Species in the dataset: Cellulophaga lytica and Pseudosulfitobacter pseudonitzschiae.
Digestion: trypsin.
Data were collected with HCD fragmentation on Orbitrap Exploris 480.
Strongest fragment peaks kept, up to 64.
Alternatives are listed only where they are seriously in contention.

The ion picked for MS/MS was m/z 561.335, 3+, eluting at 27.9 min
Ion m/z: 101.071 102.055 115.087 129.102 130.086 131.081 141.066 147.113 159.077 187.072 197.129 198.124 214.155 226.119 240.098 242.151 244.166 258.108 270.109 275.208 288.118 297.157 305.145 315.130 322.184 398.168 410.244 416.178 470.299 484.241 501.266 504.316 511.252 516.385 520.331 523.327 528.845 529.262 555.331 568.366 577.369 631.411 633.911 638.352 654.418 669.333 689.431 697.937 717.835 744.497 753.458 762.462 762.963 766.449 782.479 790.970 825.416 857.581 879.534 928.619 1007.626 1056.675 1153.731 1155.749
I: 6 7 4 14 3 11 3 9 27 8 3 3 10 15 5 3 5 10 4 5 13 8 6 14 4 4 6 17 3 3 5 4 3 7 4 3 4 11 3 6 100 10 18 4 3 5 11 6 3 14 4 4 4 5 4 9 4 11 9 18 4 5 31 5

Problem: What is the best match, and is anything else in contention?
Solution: TGEQIPQALIDKIKK (prob. 0.99)

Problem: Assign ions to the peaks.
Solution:
577.37: y10^2
1153.73: y10
159.08: b2
633.91: y11^2
928.62: y8
416.18: b4
226.12: internal PQ
129.10: y1-H2O
744.50: y6
315.13: internal GEQ
288.12: b3
857.58: y7
131.08: a2
689.43: y12-NH3^2
529.26: b5
258.11: internal EQ
214.16: internal QI-CO
631.41: y5
147.11: y1
790.97: y14^2
187.07: internal GE
297.16: internal PQA
102.06: imm(E)
516.39: y4
568.37: y10-H2O^2
697.94: y12^2
101.07: imm(Q)
275.21: y2
240.10: internal EQ-H2O
501.27: a5
1056.68: y9
762.96: y13^2 iso1
825.42: b8
762.46: y13^2
520.33: y9-NH3^2
398.17: b4-H2O
638.35: internal PQALID
528.85: y9^2
270.11: b3-H2O
753.46: y13-H2O^2
242.15: internal QI
523.33: internal PQALI
511.25: b5-H2O
141.07: b2-H2O
470.30: internal LIDK
198.12: internal PQ-CO
555.33: precursor-H2O^3
130.09: y1-NH3

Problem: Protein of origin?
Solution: Dipeptidyl carboxypeptidase (Celly_2846, F0RBL3, Cellulophaga lytica), residues 550 to 564.